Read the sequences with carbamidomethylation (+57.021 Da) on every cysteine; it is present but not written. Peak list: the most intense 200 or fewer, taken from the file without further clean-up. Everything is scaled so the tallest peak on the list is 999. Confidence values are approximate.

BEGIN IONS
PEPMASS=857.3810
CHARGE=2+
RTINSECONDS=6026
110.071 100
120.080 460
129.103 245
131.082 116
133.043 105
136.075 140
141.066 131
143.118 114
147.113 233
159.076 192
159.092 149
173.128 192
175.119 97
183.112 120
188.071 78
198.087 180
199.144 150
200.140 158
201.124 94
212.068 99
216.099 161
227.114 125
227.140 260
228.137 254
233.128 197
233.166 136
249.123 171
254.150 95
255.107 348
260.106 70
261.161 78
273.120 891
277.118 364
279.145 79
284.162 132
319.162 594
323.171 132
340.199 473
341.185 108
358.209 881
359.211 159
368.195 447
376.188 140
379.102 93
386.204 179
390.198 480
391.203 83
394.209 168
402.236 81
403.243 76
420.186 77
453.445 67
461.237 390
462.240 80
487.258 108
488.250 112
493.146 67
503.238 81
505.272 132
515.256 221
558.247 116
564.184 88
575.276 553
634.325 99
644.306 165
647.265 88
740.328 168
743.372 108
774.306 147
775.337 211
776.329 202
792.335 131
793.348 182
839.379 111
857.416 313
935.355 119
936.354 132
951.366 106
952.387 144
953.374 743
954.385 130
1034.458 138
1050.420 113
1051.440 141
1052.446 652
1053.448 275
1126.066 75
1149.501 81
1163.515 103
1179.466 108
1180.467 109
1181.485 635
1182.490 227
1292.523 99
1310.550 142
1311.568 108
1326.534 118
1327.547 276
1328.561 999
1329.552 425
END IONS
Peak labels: 147.113 = y1 +K | 319.162 = y3 +GD | 390.198 = y4 +A | 461.237 = y5 +A | 575.276 = y6 +N | 793.348 = y7 +W(diox) | 953.374 = y8 +C | 1052.446 = y9 +V | 1181.485 = y10 +E | 1328.561 = y11 +F | 159.076 = b2 +GT | 216.099 = b3 +G | 273.120 = b4 +G | 386.204 = b5 +I | 129.103 = y1-18 | 558.247 = y6-17 | 775.337 = y7-18 | 776.329 = y7-17 | 936.354 = y8-17 | 1310.550 = y11-18 | 141.066 = b2-18 | 198.087 = b3-18 | 255.107 = b4-18 | 368.195 = b5-18 | 515.256 = b6-18 | 644.306 = b7-18 | 743.372 = b8-18 | 131.082 = a2 | 358.209 = a5 | 228.137 = int(GGI) | 233.166 = int(IF-28) | 249.123 = int(FE-28) | 260.106 = int(VC) | 261.161 = int(IF) | 277.118 = int(FE) | 376.188 = int(FEV) | 564.184 = int(CW(diox)NA) | 120.080 = immonium F | 133.043 = immonium C(cam) | 159.092 = immonium W | 359.211 = a5 isotope | 391.203 = y4 isotope | 462.240 = y5 isotope | 954.385 = y8 isotope | 1053.448 = y9 isotope | 1182.490 = y10 isotope
Peptide candidates:
- GTGGIFEVCW(diox)NAAGDK: strong
Modifications: dioxidation on W10
Elemental formula: C73H108N20O26S
Mass error: +0.6 ppm
Intensity explained: 65%
Backbone bonds with an ion: 13 of 15
Organism: Mus musculus
Observed mass: 1712.747 Da
Stretches of unproven order: G1-T2, G14-D15

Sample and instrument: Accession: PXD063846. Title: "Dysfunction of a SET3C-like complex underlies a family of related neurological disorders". Organism of origin: Mus musculus. The sample: strain: Flp-In T-REx 293; material: cells; genotype: TBLR1 knockout; treatment: bait: wild-type TBLR1-mCherry. Protease used: trypsin. Spectra were acquired by HCD fragmentation.